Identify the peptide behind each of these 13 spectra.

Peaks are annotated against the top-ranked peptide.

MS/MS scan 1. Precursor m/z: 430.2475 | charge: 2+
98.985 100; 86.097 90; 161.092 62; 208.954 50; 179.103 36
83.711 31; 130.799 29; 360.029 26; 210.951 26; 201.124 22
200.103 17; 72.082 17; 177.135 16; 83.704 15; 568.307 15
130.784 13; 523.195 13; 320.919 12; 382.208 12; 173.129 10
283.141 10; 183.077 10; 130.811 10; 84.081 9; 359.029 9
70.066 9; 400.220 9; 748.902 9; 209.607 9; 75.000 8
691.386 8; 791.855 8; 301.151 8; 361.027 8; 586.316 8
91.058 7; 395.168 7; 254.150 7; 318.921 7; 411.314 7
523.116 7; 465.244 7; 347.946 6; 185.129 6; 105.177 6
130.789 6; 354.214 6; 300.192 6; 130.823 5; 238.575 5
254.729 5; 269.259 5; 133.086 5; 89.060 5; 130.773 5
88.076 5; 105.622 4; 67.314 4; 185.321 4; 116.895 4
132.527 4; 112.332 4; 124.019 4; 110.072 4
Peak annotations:
y2 +AA	161.092
b2 +AQ	200.103
b3 +T	301.151
b4 +V	400.220
b6 +VS	586.316
b2-NH3	183.077
b3-H2O	283.141
b4-H2O	382.208
b6-H2O	568.307
int TVV	300.192
imm. V	72.082
imm. L/I	86.097
Ranked matches:
- AQTVVSLAA, 0.99
Elemental formula: C37H66N10O13
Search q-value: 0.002
Source protein: CCAAT/enhancer-binding protein delta (CEBPD, P49716)
Measured neutral mass: 858.480 Da
Order taken from the database: A1-Q2, V5-S6

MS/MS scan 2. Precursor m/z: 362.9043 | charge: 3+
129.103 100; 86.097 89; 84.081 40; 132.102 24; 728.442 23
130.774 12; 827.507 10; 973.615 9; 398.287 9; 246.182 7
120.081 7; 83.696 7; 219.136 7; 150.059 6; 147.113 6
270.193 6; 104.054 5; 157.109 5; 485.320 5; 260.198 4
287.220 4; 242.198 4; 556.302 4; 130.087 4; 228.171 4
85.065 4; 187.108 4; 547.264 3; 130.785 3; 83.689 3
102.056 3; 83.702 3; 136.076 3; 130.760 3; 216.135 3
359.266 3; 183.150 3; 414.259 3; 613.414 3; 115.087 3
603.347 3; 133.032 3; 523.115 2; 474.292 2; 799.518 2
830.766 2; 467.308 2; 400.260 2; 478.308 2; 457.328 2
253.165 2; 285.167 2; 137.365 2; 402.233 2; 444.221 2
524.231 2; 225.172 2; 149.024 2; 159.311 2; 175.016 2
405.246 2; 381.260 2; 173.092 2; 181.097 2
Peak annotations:
y1 +L	132.102
y2 +K	260.198
y3 +V	359.266
y4 +D	474.292
b2 +RL	270.193
b3 +K	398.287
b4 +S	485.320
b5 +K	613.414
b6 +D	728.442
b7 +V	827.507
b7 2+	414.259
b8 2+ +K	478.308
y7-H2O 2+	400.260
b2-NH3	253.165
b3-NH3	381.260
b4-H2O	467.308
a2	242.198
a4	457.328
a7	799.518
int KS	216.135
int VK	228.171
imm. K-NH3	84.081
imm. L/I	86.097
Ranked matches:
- RLKSKDVKL, 0.99
Elemental formula: C48H91N15O13
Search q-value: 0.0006
Source protein: Sorting nexin-5 (SNX5, Q9Y5X3)
Measured neutral mass: 1085.691 Da
Order taken from the database: R1-L2

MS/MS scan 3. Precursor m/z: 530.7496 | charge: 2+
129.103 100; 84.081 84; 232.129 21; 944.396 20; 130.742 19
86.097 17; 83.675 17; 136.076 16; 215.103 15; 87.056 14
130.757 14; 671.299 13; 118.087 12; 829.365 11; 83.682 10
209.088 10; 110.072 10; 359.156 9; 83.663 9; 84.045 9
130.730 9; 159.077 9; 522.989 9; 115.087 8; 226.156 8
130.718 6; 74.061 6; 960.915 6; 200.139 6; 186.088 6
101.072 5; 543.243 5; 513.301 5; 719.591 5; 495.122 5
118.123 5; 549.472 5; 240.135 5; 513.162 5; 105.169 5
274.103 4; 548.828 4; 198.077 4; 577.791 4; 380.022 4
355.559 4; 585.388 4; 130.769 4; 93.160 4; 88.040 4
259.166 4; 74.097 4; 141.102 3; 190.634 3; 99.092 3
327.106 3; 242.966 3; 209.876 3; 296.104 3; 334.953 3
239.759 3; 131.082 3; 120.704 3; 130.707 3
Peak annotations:
y1 +V	118.087
y2 +N	232.129
b3 +KDD	359.156
b5 +PS	543.243
b6 +Q	671.299
b8 +SA	829.365
y2-NH3	215.103
imm. Q-NH3	84.045
imm. K-NH3	84.081
imm. N	87.056
imm. D	88.040
imm. Q	101.072
Ranked matches:
- KDDPSQSANV, 0.90
Elemental formula: C42H69N13O19
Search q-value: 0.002
Source protein: Immunoglobulin G-binding protein A (spa, P38507)
Measured neutral mass: 1059.485 Da
Order taken from the database: K1-D3, P4-S5, S7-A8

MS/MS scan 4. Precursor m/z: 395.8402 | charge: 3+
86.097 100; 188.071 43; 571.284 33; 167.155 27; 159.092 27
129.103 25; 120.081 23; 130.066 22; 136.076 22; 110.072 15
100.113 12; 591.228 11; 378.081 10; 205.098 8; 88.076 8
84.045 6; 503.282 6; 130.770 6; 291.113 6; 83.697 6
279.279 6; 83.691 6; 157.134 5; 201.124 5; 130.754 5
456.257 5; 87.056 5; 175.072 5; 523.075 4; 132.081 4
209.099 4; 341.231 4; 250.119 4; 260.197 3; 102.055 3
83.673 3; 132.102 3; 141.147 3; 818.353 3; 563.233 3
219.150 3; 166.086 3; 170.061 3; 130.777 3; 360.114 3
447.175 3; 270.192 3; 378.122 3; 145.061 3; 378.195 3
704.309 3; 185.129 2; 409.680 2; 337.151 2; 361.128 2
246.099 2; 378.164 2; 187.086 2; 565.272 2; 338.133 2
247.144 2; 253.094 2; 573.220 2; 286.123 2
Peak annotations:
y1 +W	205.098
b2 +GS	145.061
b6	591.228
b7 +I	704.309
b8 +N	818.353
b8 2+	409.680
y1-H2O	187.086
b6-H2O	573.220
a6	563.233
int HDGH	447.175
imm. L/I	86.097
imm. N	87.056
imm. H	110.072
imm. Y	136.076
imm. W	159.092
Ranked matches:
- GSHDGHINYW, 0.99
Elemental formula: C53H68N16O16
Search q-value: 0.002
Source protein: WD repeat-containing protein 1 (WDR1, O75083)
Measured neutral mass: 1184.499 Da
Order taken from the database: G1-S2, H3-H6

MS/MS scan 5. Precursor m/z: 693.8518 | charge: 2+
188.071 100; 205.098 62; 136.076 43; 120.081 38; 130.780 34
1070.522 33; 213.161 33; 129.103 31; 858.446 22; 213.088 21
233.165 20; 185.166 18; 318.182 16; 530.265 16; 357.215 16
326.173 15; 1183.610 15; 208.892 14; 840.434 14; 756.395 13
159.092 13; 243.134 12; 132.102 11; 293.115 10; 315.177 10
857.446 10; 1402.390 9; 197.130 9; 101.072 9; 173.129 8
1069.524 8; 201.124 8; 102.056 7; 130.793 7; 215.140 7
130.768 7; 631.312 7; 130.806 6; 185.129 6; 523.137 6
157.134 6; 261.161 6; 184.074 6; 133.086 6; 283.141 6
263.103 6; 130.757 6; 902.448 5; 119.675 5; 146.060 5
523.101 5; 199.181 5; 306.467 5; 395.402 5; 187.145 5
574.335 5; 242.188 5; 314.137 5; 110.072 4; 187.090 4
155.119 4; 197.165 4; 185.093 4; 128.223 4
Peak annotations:
y1 +W	205.098
y2 +L	318.182
y4 +PD	530.265
y5 +T	631.312
b6	756.395
b7 +T	857.446
b9 +PD	1069.524
int TPD	314.137
int PDL	326.173
imm. Y	136.076
imm. W	159.092
Ranked matches:
- KTYSYLTPDLW, 0.90
Elemental formula: C67H95N13O19
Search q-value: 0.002
Source protein: Small ribosomal subunit protein uS5 (RPS2, P15880)
Measured neutral mass: 1385.689 Da
Order taken from the database: K1-L6, P8-D9

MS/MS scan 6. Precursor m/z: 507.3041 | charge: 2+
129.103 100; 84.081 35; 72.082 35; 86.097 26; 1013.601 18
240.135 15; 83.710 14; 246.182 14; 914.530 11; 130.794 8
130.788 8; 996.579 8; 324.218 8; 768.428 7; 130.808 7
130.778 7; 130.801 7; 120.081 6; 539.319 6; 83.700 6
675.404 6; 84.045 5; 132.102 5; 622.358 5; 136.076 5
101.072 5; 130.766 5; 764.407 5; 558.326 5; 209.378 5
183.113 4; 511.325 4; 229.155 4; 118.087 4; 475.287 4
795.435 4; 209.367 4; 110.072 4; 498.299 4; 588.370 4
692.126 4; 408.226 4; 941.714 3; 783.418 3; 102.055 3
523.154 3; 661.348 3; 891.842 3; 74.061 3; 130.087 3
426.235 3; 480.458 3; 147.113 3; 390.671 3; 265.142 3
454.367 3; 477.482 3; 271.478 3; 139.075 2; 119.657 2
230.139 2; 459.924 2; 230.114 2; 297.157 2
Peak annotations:
y1 +V	118.087
y2 +K	246.182
y4 +TQ	475.287
y5 +L	588.370
y6 +S	675.404
b4	426.235
b5 +L	539.319
b7 +TQ	768.428
y2-NH3	229.155
b4-H2O	408.226
b6-H2O	622.358
a1	84.045
a2	183.113
a5	511.325
prec-H2O 2+	498.299
prec	1013.601
imm. V	72.082
imm. T	74.061
imm. K-NH3	84.081
imm. L/I	86.097
imm. Q	101.072
Ranked matches:
- [-17.0265]-QVKSLTQKV, 0.99
Elemental formula: C45H80N12O14
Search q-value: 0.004
Source protein: Neuroguidin (NGDN, Q8NEJ9)
Measured neutral mass: 1012.594 Da
Order taken from the database: Q1-K3, T6-Q7

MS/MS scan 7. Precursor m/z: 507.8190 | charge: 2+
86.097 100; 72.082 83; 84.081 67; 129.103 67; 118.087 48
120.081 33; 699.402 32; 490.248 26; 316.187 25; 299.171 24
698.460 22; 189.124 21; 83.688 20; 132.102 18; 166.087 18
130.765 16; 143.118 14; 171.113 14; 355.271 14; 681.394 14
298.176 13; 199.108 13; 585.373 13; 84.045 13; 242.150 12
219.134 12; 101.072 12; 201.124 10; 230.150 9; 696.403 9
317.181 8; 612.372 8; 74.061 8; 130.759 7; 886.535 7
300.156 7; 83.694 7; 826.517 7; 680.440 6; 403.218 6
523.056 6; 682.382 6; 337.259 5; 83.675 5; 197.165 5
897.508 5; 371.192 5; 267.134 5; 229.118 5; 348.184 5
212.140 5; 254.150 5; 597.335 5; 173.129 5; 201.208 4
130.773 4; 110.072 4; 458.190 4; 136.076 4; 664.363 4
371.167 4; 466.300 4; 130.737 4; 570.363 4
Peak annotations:
y1 +L	132.102
y2 +G	189.124
y3 +Q	317.181
y8	886.535
b2 +KT	230.150
b5 +KQV	585.373
b6 +I	698.460
b7 +Q	826.517
y2-H2O	171.113
y3-H2O	299.171
y3-NH3	300.156
b2-H2O	212.140
b6-H2O	680.440
imm. V	72.082
imm. T	74.061
imm. Q-NH3	84.045
imm. K-NH3	84.081
imm. L/I	86.097
imm. Q	101.072
Ranked matches:
- KTKQVIQGL, 0.99
Elemental formula: C45H83N13O13
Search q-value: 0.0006
Source protein: Kinesin light chain 1 (KLC1, Q07866)
Measured neutral mass: 1013.623 Da
Order taken from the database: K3-V5

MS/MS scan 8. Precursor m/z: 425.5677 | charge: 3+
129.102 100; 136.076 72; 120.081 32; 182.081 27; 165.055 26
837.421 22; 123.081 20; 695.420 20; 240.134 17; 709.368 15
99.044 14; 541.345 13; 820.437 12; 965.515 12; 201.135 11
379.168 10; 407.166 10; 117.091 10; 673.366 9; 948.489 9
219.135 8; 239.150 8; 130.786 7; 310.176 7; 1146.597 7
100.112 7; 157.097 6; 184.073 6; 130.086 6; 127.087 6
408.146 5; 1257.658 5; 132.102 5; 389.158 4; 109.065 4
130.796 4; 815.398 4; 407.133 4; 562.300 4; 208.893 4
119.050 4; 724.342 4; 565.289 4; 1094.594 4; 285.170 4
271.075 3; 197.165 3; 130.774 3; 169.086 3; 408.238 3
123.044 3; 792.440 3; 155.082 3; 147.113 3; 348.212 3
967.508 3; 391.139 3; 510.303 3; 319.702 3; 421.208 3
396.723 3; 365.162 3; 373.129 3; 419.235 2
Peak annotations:
y1 +Y	182.081
y2 +K	310.176
y8	1146.597
b6 2+	419.235
b7 +Q	965.515
y3-NH3	421.208
y8-NH3 2+	565.289
b4-NH3	510.303
b5-NH3	673.366
b6-NH3	820.437
b7-NH3	948.489
int IREY	562.300
imm. F	120.081
imm. Y	136.076
Ranked matches:
- KIREYFQKY, 0.99
Elemental formula: C61H91N15O15
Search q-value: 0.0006
Source protein: Spindle and kinetochore-associated protein 3 (SKA3, Q8IX90)
Measured neutral mass: 1273.681 Da
Order taken from the database: I2-F6

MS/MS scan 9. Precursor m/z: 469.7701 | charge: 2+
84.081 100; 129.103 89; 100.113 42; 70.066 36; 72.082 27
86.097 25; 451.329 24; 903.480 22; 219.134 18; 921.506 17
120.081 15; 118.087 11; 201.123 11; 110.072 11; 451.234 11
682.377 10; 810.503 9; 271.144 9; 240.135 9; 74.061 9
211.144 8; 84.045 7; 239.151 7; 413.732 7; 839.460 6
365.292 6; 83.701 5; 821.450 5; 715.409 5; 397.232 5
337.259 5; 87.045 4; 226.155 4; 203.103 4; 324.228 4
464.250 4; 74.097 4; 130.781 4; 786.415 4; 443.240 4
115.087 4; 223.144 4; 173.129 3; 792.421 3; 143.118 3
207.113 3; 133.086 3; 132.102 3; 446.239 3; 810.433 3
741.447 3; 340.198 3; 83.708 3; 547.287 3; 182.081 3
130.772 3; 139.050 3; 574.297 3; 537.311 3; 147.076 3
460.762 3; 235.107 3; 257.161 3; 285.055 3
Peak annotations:
y1 +V	118.087
y2 +T	219.134
y6	682.377
y7 +Q	810.433
b2 +KQ	257.161
b7	821.450
y2-H2O	201.123
y7-H2O	792.421
b2-H2O	239.151
b2-NH3	240.135
b3-H2O	340.198
prec-H2O 2+	460.762
imm. V	72.082
imm. T	74.061
imm. Q-NH3	84.045
imm. K-NH3	84.081
imm. F	120.081
Ranked matches:
- KQTKSFTV, 0.99
Elemental formula: C42H71N11O13
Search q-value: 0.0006
Source protein: Vigilin (HDLBP, Q00341)
Measured neutral mass: 937.526 Da
Order taken from the database: T3-F6

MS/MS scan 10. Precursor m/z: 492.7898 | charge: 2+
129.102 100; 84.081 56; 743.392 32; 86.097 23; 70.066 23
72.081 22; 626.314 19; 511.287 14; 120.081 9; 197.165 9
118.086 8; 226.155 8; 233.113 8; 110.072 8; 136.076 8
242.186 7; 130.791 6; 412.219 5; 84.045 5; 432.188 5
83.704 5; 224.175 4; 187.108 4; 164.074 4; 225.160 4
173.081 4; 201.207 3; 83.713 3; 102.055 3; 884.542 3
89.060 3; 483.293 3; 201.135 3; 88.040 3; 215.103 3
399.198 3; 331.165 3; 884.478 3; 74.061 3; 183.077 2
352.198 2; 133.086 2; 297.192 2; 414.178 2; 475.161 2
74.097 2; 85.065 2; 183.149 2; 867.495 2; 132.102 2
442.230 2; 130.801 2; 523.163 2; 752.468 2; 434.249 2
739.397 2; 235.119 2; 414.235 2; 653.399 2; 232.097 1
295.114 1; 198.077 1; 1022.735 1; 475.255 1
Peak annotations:
y1 +V	118.086
y2 +D	233.113
y7	743.392
b2 +KL	242.186
b6	653.399
b7 +V	752.468
b8 +D	867.495
b8 2+	434.249
y2-H2O	215.103
b2-H2O	224.175
b2-NH3	225.160
int PKA	297.192
int PKAD	412.219
int KADV	414.235
int PKADV	511.287
int PKADVD	626.314
imm. P	70.066
imm. V	72.081
imm. K-NH3	84.081
imm. L/I	86.097
imm. D	88.040
Ranked matches:
- KLPKADVDV, 0.98
Elemental formula: C44H77N11O14
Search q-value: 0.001
Source protein: Neuroblast differentiation-associated protein AHNAK (AHNAK, Q09666)
Measured neutral mass: 983.565 Da
Order taken from the database: K1-L2, P3-D6

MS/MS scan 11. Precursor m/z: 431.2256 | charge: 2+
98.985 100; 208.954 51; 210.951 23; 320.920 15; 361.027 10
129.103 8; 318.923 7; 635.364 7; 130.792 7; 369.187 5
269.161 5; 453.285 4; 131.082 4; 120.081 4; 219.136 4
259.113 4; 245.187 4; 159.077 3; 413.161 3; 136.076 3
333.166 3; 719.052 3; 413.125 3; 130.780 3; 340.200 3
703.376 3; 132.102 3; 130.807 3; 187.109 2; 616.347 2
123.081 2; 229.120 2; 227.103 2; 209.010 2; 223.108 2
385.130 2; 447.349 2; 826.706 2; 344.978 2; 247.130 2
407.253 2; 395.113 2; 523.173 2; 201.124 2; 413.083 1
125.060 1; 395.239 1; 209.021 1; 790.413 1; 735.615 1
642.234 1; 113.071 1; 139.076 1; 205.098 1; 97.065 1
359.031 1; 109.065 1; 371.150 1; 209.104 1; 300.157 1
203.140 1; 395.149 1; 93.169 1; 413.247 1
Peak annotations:
y1 +L	132.102
y2 +H	269.161
y3 +A	340.200
y4 +I	453.285
y5 +Y	616.347
y6 +S	703.376
y7 +S	790.413
b2 +AS	159.077
a2	131.082
imm. Y	136.076
Ranked matches:
- ASSYIAHL, 0.90
Elemental formula: C39H60N10O12
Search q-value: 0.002
Measured neutral mass: 860.437 Da
Order taken from the database: none

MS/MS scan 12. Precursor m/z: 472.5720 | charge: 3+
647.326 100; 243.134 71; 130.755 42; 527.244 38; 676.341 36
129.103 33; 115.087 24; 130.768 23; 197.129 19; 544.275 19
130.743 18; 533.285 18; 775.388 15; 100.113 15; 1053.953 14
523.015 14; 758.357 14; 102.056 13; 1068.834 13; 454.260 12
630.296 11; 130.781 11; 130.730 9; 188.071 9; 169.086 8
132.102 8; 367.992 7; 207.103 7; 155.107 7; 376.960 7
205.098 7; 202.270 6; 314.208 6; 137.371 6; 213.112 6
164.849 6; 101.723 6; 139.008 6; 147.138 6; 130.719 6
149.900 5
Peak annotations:
y1 +W	205.098
y4 +TRA	533.285
y5 +N	647.326
y6 +Q	775.388
b5	544.275
y5-NH3	630.296
y6-NH3	758.357
b4-NH3 2+	207.103
b5-NH3	527.244
imm. E	102.056
Ranked matches:
- KTAENPQNTRAW, 0.90
Elemental formula: C60H94N20O20
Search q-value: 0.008
Source protein: HSPB1-associated protein 1 (HSPBAP1, Q96EW2)
Measured neutral mass: 1414.694 Da
Order taken from the database: K1-N5, T9-A11

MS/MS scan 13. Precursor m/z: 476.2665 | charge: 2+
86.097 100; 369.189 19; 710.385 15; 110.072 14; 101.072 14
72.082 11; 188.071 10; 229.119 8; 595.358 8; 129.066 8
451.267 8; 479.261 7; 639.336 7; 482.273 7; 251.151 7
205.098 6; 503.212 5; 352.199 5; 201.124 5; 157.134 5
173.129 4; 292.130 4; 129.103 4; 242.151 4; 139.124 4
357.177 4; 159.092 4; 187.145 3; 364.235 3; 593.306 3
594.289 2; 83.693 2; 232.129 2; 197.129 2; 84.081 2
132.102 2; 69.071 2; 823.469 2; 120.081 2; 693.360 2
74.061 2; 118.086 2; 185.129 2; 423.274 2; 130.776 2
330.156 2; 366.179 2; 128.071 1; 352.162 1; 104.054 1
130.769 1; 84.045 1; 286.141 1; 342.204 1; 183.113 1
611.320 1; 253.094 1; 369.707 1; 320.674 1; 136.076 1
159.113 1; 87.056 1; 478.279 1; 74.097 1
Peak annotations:
y1 +V	118.086
y2 +N	232.129
y3 +H	369.189
y4 +L	482.273
y5 +L	595.358
y6 +D	710.385
y7 +I	823.469
b2 +GA	129.066
b3 +I	242.151
b4 +D	357.177
y3-NH3	352.162
y6-NH3	693.360
a2	101.072
int AI-CO	157.134
int AI	185.129
int ID-CO	201.124
int ID	229.119
int LH	251.151
int IDL	342.204
int LLH	364.235
int LLHN	478.279
int DLLH	479.261
imm. V	72.082
imm. L/I	86.097
imm. N	87.056
imm. H	110.072
Ranked matches:
- GAIDLLHNV, 0.99
Elemental formula: C42H70N12O13
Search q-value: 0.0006
Source protein: Guanylate-binding protein 5 (GBP5, Q96PP8)
Measured neutral mass: 950.518 Da
Order taken from the database: G1-A2

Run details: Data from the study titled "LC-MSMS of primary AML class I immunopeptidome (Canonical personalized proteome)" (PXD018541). The sample was obtained from Homo sapiens. Digestion: none; peptides measured without protease treatment. MS/MS acquired on Q Exactive HF.